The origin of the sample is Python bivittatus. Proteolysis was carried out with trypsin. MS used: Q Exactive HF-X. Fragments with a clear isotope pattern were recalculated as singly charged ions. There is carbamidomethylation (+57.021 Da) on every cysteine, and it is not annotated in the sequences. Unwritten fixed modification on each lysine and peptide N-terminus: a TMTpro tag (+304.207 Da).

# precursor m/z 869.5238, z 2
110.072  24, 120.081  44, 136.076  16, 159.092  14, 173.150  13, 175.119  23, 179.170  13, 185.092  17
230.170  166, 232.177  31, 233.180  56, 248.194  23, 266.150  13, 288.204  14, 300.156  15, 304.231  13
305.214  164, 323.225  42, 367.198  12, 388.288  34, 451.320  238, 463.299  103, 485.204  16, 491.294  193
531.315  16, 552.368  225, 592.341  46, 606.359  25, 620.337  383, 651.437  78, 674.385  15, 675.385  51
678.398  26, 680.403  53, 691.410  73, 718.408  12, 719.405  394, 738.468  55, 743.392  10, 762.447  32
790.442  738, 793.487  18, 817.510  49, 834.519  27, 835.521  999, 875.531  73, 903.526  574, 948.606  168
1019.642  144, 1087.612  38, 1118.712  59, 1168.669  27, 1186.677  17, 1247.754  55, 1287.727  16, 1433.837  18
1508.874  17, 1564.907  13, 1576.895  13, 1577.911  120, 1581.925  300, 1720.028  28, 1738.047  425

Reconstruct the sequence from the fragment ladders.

A neutral mass of 1737.033 Da follows from the precursor at m/z 869.5238 with charge 2+.

The y ladder begins at 19.018 (water plus a proton) and is read from the C-terminus:
y1 451.320: +432.302 = K(+304.21)
y2 552.368: +101.048 = T
y3 651.437: +99.069 = V
y4 738.468: +87.031 = S
y5 835.521: +97.053 = P
y6 948.606: +113.085 = L/I
y7 1019.642: +71.036 = A
y8 1118.712: +99.070 = V
y9 1247.754: +129.042 = E
From the last y ion to the whole peptide (MH+): 490.29 = W with the terminal +304.21

b fragments, read from the N-terminus, starting with one proton (1.007):
b1 491.294: +490.287 = W with the terminal +304.21
b2 620.337: +129.043 = E
b3 719.405: +99.068 = V
b4 790.442: +71.037 = A
b5 903.526: +113.084 = L/I
b7 1087.612: +184.086 = a gap that fits P + S (order open)
b8 1186.677: +99.065 = V
b9 1287.727: +101.050 = T
Last b ion to whole peptide (MH+, less water): 432.30 = K(+304.21)

Match: WEVALPSVTK, calculated mass 1737.032 Da. Telling L from I takes more than these masses.

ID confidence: 0.99
Fragment annotation: 159.09 Imm-W, 185.09 int PS, 300.16 int EVA, 305.21 intact tag, 451.32 y1, 463.30 a1, 491.29 b1, 552.37 y2, 592.34 a2, 620.34 b2, 651.44 y3, 691.41 a3, 719.41 b3, 738.47 y4, 762.45 a4, 790.44 b4, 817.51 y5-H2O, 835.52 y5, 875.53 a5, 903.53 b5, 948.61 y6, 1019.64 y7, 1087.61 b7, 1118.71 y8, 1168.67 b8-H2O, 1186.68 b8, 1247.75 y9, 1287.73 b9, 1738.05 precursor